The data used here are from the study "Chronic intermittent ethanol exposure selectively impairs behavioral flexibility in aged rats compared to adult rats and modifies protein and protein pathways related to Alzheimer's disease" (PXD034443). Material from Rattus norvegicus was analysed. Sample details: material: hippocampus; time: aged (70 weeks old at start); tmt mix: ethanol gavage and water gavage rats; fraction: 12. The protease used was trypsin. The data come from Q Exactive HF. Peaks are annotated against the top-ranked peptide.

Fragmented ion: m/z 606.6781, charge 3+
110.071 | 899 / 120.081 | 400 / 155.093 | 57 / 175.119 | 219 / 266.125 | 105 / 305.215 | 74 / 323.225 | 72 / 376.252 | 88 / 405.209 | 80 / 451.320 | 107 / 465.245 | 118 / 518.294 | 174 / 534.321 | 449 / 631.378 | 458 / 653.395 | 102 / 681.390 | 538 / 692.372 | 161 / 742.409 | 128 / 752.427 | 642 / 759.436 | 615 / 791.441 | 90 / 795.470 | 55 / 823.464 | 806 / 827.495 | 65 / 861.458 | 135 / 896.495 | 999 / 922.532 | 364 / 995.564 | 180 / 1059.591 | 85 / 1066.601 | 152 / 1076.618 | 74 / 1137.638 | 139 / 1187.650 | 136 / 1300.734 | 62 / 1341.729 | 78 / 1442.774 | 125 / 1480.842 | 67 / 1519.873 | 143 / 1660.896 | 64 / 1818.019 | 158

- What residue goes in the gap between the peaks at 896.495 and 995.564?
  Difference 99.069, in line with valine (V) (residue mass 99.068).

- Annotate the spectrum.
  immonium H 110.071, immonium F 120.081, y1 175.119, internal HQ 266.125, tag ion 305.215, b1 376.252, y3 405.209, y4 518.294, b3 534.321, y5 631.378, a4 653.395, b4 681.390, y6-NH3 742.409, b5 752.427, y6 759.436, a6 795.470, b6 823.464, y7 896.495, b7 922.532, y8 995.564, b8 1059.591, y9 1066.601, y10 1137.638, b9 1187.650, b10 1300.734, y12 1341.729, y13 1442.774, prec 1818.019

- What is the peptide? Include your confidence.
  [+304.2071]-ATGFAAVHQLLTER (confidence 99%)

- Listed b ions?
  b1, b3, b4, b5, b6, b7, b8, b9 and b10.